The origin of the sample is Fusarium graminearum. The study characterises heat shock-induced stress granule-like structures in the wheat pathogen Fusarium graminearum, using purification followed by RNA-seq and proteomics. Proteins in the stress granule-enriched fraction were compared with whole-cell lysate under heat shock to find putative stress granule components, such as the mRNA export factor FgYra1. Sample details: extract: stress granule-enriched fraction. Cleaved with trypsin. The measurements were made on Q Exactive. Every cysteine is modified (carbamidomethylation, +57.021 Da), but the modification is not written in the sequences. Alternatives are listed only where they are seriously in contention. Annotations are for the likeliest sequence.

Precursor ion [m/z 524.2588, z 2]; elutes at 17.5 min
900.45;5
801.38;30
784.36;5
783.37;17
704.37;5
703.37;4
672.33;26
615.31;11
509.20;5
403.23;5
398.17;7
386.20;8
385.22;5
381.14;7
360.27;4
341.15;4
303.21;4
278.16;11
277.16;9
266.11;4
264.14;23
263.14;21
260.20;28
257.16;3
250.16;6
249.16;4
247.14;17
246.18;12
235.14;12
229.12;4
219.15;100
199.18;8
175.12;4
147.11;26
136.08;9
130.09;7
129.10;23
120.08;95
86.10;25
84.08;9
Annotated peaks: a2+ at 219.15, Imm-F at 120.08, y7+ at 801.38, y1+ at 147.11, y6+ at 672.33, y1-H2O+ at 129.10, b2+ at 247.14, y7-H2O+ at 783.37, y5+ at 615.31, Imm-K-NH3 at 84.08, y3-NH3+ at 386.20, internal GPDQ at 398.17, y1-NH3+ at 130.09, y3+ at 403.23, y3-H2O+ at 385.22, y8+ at 900.45, internal PDQ at 341.15, internal VE at 229.12, y2-H2O+ at 257.16
Putative peptide: FVEGPDQQK
P(correct): 99%
PTMs: none | Calculated mass: 1046.5033 Da | Precursor error: -0.2 ppm | Backbone bonds with an ion: 6 of 8 | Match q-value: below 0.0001 | Observed mass: 1046.503 Da | Stretches of unproven order: P5-D6